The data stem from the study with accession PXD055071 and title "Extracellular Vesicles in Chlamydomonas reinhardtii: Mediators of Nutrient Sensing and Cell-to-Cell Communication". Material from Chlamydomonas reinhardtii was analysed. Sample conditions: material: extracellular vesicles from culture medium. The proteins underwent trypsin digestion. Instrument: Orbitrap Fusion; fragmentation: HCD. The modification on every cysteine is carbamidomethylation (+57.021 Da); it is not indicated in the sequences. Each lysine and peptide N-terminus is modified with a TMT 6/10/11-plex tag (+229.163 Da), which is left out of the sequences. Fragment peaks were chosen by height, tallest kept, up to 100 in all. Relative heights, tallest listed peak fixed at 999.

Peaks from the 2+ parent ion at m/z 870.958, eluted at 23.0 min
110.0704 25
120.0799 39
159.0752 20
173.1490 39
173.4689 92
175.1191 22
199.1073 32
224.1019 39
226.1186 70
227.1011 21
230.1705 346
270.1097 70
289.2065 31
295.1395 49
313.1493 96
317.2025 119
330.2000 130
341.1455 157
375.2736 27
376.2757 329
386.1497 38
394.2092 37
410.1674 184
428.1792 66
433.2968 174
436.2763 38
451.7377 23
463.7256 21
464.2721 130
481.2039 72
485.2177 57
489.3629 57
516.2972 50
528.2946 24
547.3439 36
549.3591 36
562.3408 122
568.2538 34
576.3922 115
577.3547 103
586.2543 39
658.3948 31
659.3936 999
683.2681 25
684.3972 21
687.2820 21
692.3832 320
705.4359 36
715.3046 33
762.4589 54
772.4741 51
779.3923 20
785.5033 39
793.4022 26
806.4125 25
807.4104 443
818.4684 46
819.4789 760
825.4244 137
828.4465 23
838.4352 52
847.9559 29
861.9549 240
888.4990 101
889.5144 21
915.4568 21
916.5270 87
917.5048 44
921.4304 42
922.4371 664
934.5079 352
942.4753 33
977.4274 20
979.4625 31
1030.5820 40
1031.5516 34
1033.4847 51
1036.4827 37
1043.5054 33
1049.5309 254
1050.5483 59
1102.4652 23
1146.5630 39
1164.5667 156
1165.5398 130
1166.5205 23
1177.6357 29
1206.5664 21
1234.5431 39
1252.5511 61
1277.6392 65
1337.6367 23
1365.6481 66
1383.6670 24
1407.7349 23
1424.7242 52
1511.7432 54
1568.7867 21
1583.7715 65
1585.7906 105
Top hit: SFLDDN[Deamidated]GGESIK
Confidence: firm, 99%
PTMs: deamidation on N6
Elemental formula: C70[13C]8H123N15[15N]2O27
Calculated monoisotopic mass: 1739.8983 Da
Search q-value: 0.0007
From protein: Pyruvate kinase (CHLRE_05g234700v5, A0A2K3DST4)
Residues whose order the peaks leave open: none
Peak identities:
- 819.4789: y6+
- 922.4371: b6+
- 807.4104: b5+
- 934.5079: y7+
- 230.1705: whole tag
- 376.2757: y1+
- 692.3832: b4+
- 1049.5309: y8+
- 861.9549: p-H2O++
- 1164.5667: y9+
- 464.2721: b2+
- 317.2025: b1+
- 576.3922: y3+
- 577.3547: b3+
- 1365.6481: b11+
- 1277.6392: y10+
- 1252.5511: b10+
- 489.3629: y2+
- 762.4589: y5+
- 1424.7242: y11+
- 1146.5630: y9-H2O+
- 120.0799: imm. F
- 1234.5431: b10-H2O+
- 436.2763: a2+
- 1036.4827: b8+
- 705.4359: y4+
- 549.3591: a3+
- 979.4625: b7+
- 289.2065: a1+
- 1337.6367: a11+